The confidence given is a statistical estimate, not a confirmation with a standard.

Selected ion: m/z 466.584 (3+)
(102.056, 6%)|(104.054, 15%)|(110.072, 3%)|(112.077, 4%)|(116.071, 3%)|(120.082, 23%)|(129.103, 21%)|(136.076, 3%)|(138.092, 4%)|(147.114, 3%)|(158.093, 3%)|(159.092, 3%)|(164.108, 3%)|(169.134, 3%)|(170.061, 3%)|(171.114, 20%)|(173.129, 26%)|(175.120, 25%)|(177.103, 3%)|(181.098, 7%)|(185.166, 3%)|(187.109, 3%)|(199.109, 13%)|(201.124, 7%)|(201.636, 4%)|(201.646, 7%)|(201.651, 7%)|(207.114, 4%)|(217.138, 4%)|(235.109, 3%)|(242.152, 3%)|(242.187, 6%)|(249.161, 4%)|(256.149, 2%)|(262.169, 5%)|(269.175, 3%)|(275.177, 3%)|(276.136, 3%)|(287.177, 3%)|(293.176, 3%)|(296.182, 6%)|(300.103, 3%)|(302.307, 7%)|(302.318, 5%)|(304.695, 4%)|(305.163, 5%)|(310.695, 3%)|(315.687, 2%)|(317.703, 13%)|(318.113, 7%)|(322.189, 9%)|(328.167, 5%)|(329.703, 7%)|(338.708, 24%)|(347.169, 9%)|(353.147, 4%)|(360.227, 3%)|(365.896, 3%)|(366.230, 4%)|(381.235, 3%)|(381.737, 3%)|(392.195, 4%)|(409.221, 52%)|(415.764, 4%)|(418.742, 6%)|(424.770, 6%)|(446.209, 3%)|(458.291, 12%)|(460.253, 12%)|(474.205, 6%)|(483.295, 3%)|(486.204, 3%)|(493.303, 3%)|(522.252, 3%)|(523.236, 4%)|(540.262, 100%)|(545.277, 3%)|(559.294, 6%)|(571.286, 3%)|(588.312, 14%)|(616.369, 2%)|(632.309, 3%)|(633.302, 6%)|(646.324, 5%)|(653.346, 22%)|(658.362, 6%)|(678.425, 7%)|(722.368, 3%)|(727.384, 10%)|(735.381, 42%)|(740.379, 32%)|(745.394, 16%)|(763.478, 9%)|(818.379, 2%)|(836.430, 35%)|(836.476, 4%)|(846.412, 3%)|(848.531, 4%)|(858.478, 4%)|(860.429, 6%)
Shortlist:
* LKEGMVSIMSFR | 0.98
Elemental formula: C61H104N16O17S2; Calculated monoisotopic mass: 1396.7207 Da; Explained intensity: 48%; Backbone bonds with an ion: 8 of 11; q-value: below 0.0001; Source protein: Complement component 5 (C5, A0A0F6QMJ3); Precursor neutral mass: 1396.730 Da
Assigned peaks: 175.12 -> y1, 322.19 -> y2, 409.22 -> y3, 540.26 -> y4, 653.35 -> y5, 740.38 -> y6, 242.19 -> b2, 559.29 -> b5, 658.36 -> b6, 745.39 -> b7, 858.48 -> b8, 158.09 -> y1-NH3, 305.16 -> y2-NH3, 392.20 -> y3-NH3, 522.25 -> y4-H2O, 523.24 -> y4-NH3, 722.37 -> y6-H2O, 727.38 -> b7-H2O, 173.13 -> int SI-CO, 187.11 -> int VS, 201.12 -> int SI, 207.11 -> int SF-CO, 235.11 -> int SF, 300.10 -> int EGM-H2O, 318.11 -> int EGM, 446.21 -> int KEGM, 102.06 -> immonium E, 104.05 -> immonium M, 120.08 -> immonium F

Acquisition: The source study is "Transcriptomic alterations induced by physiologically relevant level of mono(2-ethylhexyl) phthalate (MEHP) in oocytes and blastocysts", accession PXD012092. The sample under study is from Bos taurus. Pooled oocytes lysed in 8 M urea, reduced, alkylated, trypsin digested, desalted on Oasis HLB; nanoAcquity UPLC with a T3 HSS C18 column and a 155 min gradient; Q Exactive HF, DDA Top20. Conditions of this sample: material: in vitro matured oocytes (pool of 200). Digest: trypsin.